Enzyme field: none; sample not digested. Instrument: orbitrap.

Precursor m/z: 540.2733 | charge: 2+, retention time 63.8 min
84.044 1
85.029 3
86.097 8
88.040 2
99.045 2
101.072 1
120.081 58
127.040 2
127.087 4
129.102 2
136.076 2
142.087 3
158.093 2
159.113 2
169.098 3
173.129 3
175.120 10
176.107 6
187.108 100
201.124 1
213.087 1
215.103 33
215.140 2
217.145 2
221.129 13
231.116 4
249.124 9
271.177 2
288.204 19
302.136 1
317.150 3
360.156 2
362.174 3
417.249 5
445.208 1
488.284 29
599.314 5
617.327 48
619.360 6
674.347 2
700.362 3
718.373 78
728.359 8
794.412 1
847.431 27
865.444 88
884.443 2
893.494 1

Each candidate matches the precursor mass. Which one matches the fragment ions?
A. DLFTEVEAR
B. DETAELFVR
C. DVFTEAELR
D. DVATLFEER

Option C, DVFTEAELR. b and y ions with a match: 1 for A, 1 for B, 9 for C and 4 for D.

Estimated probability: 99%
Marked peaks:
| m/z | ion |
|---|---|
| 175.120 | y1 +R |
| 288.204 | y2 +L |
| 417.249 | y3 +E |
| 488.284 | y4 +A |
| 617.327 | y5 +E |
| 718.373 | y6 +T |
| 865.444 | y7 +F |
| 215.103 | b2 +DV |
| 362.174 | b3 +F |
| 158.093 | y1-NH3 |
| 271.177 | y2-NH3 |
| 599.314 | y5-H2O |
| 700.362 | y6-H2O |
| 847.431 | y7-H2O |
| 445.208 | b4-H2O |
| 88.040 | a1 |
| 187.108 | a2 |
| 221.129 | internal FT-CO |
| 249.124 | internal FT |
| 302.136 | internal TEA |
| 84.044 | Imm-E-H2O |
| 86.097 | Imm-L/I |
| 120.081 | Imm-F |